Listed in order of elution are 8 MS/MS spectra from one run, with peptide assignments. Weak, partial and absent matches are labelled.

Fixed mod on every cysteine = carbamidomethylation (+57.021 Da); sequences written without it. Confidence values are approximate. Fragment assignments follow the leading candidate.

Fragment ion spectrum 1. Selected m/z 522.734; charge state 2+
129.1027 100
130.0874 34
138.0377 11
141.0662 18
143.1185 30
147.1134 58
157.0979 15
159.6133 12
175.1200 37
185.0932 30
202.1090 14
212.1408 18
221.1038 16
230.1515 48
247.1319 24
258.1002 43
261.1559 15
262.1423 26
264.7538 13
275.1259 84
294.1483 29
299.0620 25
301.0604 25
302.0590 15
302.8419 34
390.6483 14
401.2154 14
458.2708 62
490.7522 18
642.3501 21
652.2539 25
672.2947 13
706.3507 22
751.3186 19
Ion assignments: 147.1134 [y1 +K], 294.1483 [y2 +M[Oxidation]], 275.1259 [b2 +HH], 652.2539 [b5 +M[Oxidation]TE], 751.3186 [b6 +V], 129.1027 [y1-H2O], 130.0874 [y1-NH3], 230.1515 [y2-CH4SO], 706.3507 [y6-CH4SO], 247.1319 [a2]
Best match: HHM[Oxidation]TEVM[Oxidation]K - 99%
Mods: oxidation on M3 and oxidation on M7
Calculated mass: 1043.4528 Da
Explained intensity: 45%
From protein: GTP cyclohydrolase 1 (folE, B4ESX9)
Neutral mass: 1043.453 Da

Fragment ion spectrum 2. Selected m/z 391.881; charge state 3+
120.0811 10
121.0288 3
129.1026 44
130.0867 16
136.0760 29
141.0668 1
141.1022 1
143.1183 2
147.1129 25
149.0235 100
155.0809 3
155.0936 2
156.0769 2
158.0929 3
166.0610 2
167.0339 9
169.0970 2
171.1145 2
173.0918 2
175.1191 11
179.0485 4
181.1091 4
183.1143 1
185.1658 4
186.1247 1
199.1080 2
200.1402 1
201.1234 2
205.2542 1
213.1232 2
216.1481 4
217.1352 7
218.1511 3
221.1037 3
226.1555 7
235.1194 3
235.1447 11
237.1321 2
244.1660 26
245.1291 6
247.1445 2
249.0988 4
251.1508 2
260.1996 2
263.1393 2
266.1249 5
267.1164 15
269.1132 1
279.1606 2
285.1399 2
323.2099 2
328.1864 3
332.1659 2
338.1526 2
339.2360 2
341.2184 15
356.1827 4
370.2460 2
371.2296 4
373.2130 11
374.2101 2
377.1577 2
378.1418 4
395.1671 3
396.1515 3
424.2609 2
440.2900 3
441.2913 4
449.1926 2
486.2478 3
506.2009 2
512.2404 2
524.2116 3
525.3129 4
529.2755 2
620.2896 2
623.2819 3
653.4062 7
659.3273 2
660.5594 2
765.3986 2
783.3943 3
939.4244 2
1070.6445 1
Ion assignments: 147.1129 [y1 +K], 260.1996 [y2 +I], 525.3129 [y4 +HQ], 783.3943 [y6 +EE], 129.1026 [y1-H2O], 130.0867 [y1-NH3], 370.2460 [y3-H2O], 371.2296 [y3-NH3], 765.3986 [y6-H2O], 374.2101 [b3-NH3], 136.0760 [imm(Y)]
Best match: KYVEEHQIK - 95%
Mods: none
Calculated mass: 1172.6190 Da
Explained intensity: 26%
From protein: L-threonine dehydratase (ilvA, B4F1U4)
Neutral mass: 1172.621 Da

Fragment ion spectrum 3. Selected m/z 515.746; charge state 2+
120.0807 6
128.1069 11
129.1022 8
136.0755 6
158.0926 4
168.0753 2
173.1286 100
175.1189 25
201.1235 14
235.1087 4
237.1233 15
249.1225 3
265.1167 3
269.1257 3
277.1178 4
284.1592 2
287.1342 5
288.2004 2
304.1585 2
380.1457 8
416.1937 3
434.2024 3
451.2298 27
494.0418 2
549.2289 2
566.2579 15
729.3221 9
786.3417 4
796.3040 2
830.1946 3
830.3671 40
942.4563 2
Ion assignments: 175.1189 [y1 +R], 304.1585 [y2 +E], 451.2298 [y3 +F], 566.2579 [y4 +D], 729.3221 [y5 +Y], 830.3671 [y6 +T], 201.1235 [b2 +TV], 158.0926 [y1-NH3], 287.1342 [y2-NH3], 434.2024 [y3-NH3], 549.2289 [y4-NH3], 284.1592 [b3-H2O], 173.1286 [a2], 237.1233 [int TY-CO], 249.1225 [int FE-CO], 265.1167 [int TY], 277.1178 [int FE], 380.1457 [int TYD], 120.0807 [imm(F)], 136.0755 [imm(Y)]
Best match: TVTYDFER - 99%
Mods: none
Calculated mass: 1029.4767 Da
Explained intensity: 86%
From protein: Isocitrate dehydrogenase [NADP] (icd, B4EVG5)
Neutral mass: 1029.477 Da

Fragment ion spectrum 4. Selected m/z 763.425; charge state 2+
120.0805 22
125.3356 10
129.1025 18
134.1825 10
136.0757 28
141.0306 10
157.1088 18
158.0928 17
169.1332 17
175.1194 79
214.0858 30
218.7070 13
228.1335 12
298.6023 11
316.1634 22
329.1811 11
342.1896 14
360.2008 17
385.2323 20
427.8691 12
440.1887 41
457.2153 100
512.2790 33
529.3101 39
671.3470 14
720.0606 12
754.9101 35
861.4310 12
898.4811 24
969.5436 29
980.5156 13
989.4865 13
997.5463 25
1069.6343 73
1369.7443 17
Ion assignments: 175.1194 [y1 +R], 529.3101 [y5], 1069.6343 [y10], 1369.7443 [y13 +GQD], 342.1896 [b3 +RGQ], 457.2153 [b4 +D], 671.3470 [b6 +IT], 898.4811 [b8 +IN], 997.5463 [b9 +V], 157.1088 [y1-H2O], 158.0928 [y1-NH3], 316.1634 [y3-NH3], 512.2790 [y5-NH3], 440.1887 [b4-NH3], 980.5156 [b9-NH3], 969.5436 [a9], 754.9101 [parent-NH3++], 228.1335 [int IN], 329.1811 [int TIN]
Best match: RGQDITINVPVGTR - 99%
Mods: none
Calculated mass: 1524.8372 Da
Explained intensity: 71%
From protein: GTPase Obg (obg, B4F2A8)
Neutral mass: 1524.835 Da

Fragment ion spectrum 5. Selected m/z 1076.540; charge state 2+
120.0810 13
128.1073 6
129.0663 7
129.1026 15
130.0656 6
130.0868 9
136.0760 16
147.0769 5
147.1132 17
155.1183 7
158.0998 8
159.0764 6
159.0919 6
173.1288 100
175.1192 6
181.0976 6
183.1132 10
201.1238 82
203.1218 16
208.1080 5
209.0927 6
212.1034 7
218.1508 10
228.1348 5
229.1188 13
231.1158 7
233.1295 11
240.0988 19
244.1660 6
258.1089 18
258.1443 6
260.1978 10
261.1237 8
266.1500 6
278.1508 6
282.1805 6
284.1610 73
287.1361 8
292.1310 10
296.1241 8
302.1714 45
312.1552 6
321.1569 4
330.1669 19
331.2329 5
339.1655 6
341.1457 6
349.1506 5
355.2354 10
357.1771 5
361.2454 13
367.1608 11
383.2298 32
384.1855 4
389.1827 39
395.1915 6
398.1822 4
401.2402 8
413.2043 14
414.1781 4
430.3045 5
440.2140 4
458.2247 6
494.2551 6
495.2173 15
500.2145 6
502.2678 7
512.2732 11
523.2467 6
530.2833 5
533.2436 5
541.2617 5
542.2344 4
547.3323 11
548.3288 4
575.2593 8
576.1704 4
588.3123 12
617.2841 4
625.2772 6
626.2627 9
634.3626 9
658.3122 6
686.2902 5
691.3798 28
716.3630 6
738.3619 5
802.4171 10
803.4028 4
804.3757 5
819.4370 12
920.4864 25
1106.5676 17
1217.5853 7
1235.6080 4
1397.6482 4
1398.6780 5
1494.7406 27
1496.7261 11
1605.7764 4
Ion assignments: 147.1132 [y1 +K], 260.1978 [y2 +L], 361.2454 [y3 +T], 634.3626 [y5 +SW], 691.3798 [y6 +G], 819.4370 [y7 +Q], 920.4864 [y8 +T], 1106.5676 [y9 +W], 1494.7406 [y12 +PYQ], 201.1238 [b2 +TV], 302.1714 [b3 +T], 401.2402 [b4 +V], 530.2833 [b5 +E], 129.1026 [y1-H2O], 130.0868 [y1-NH3], 802.4171 [y7-NH3], 183.1132 [b2-H2O], 284.1610 [b3-H2O], 383.2298 [b4-H2O], 512.2732 [b5-H2O], 738.3619 [b7-NH3], 173.1288 [a2], 229.1188 [int VE], 233.1295 [int PY-CO], 240.0988 [int EQ-H2O], 258.1089 [int EQ], 261.1237 [int PY], 287.1361 [int TQG], 292.1310 [int YQ], 312.1552 [int TVE-H2O], 330.1669 [int TVE], 339.1655 [int VEQ-H2O], 357.1771 [int VEQ], 389.1827 [int QPY], 458.2247 [int TVEQ], 575.2593 [int PYQW], 136.0760 [imm(Y)], 159.0919 [imm(W)]
Best match: TVTVEQPYQWTQGSWTLK - 99%
Mods: none
Calculated mass: 2151.0637 Da
Explained intensity: 65%
From protein: Carbamoyl phosphate synthase small chain (carA, B4F2U0)
Neutral mass: 2151.065 Da

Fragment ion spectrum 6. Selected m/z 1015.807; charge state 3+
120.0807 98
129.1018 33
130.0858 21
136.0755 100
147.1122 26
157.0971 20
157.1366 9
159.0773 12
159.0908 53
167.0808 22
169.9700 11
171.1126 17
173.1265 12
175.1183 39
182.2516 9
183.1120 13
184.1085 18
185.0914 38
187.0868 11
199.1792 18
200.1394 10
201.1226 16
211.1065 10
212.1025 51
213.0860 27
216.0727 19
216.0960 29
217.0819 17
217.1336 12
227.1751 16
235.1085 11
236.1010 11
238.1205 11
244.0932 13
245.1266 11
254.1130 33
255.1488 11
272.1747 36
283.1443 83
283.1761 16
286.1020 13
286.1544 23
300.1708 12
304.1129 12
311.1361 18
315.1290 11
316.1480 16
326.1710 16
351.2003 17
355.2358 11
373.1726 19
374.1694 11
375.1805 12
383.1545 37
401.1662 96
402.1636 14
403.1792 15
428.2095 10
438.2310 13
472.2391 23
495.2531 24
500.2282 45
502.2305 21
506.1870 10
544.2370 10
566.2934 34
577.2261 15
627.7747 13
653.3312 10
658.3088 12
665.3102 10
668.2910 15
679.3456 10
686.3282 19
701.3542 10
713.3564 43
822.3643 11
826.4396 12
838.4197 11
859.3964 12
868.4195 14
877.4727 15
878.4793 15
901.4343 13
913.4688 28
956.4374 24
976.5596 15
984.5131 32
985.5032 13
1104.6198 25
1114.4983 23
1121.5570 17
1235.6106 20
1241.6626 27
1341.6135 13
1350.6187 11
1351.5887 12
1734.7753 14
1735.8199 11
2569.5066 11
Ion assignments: 147.1122 [y1 +K], 351.2003 [y3 +GF], 438.2310 [y4 +S], 495.2531 [y5 +G], 566.2934 [y6 +A], 713.3564 [y7 +F], 826.4396 [y8 +I], 913.4688 [y9 +S], 984.5131 [y10 +A], 1121.5570 [y11 +H], 1235.6106 [y12 +N], 1350.6187 [y13 +D], 311.1361 [b2 +YF], 129.1018 [y1-H2O], 130.0858 [y1-NH3], 211.1065 [y4-NH3++], 859.3964 [y16-NH3++], 283.1443 [a2], 216.0960 [int AGS], 286.1020 [int SSE-H2O], 304.1129 [int SSE], 316.1480 [int SEV], 401.1662 [int PSSE], 403.1792 [int SSEV], 500.2282 [int PSSEV], 120.0807 [imm(F)], 136.0755 [imm(Y)], 159.0908 [imm(W)]
Best match: YFPSSEVWISDPTWDNHASIFAGSGFK - 99%
Mods: none
Calculated mass: 3044.3981 Da
Explained intensity: 44%
From protein: Aminotransferase (tyrB, B4EYI8)
Neutral mass: 3044.399 Da

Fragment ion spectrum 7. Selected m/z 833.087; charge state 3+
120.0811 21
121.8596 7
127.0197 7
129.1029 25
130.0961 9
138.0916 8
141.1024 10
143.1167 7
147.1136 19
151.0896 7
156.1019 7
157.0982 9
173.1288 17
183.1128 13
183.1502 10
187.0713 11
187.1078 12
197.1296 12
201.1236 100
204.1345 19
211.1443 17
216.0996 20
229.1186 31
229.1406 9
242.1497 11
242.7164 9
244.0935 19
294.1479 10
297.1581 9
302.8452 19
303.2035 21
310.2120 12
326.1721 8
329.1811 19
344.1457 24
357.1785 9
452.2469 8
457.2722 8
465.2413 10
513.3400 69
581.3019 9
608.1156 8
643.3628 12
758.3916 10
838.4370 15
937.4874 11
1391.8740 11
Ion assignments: 147.1136 [y1 +K], 294.1479 [y2 +M[Oxidation]], 643.3628 [y5 +HLV], 758.3916 [y6 +D], 229.1186 [b2 +DL], 344.1457 [b3 +D], 129.1029 [y1-H2O], 201.1236 [a2], 242.1497 [int AGL], 244.0935 [int DAG], 357.1785 [int LDAG]
Best match: DLDAGLLTEEQAQELIDHLVM[Oxidation]K - 90%
Mods: oxidation on M21
Calculated mass: 2496.2418 Da
Explained intensity: 36%
From protein: Formate acetyltransferase (pflB, B4EV98)
Neutral mass: 2496.239 Da

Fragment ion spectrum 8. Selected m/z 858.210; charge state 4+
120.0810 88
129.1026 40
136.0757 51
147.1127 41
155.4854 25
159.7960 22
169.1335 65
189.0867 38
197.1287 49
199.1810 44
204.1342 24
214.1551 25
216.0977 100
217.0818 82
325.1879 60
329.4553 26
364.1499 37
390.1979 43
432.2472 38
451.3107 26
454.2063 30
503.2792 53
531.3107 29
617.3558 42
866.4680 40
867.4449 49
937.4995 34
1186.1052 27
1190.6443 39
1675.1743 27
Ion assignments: 147.1127 [y1 +K], 390.1979 [y3 +NE], 503.2792 [y4 +L], 866.4680 [y7 +SYL], 937.4995 [y8 +A], 1190.6443 [b21++], 129.1026 [y1-H2O], 199.1810 [a2], 325.1879 [int PVQ], 136.0757 [imm(Y)]
Best match: LIEEEALKENTHEVHAIVPVQIASYLLNEK - 60%
Neutral mass: 3428.811 Da

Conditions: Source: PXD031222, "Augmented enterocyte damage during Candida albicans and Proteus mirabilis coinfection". The study covers Candida albicans and Proteus mirabilis HI4320. Proteolysis: trypsin. The measurements were made on Q Exactive HF.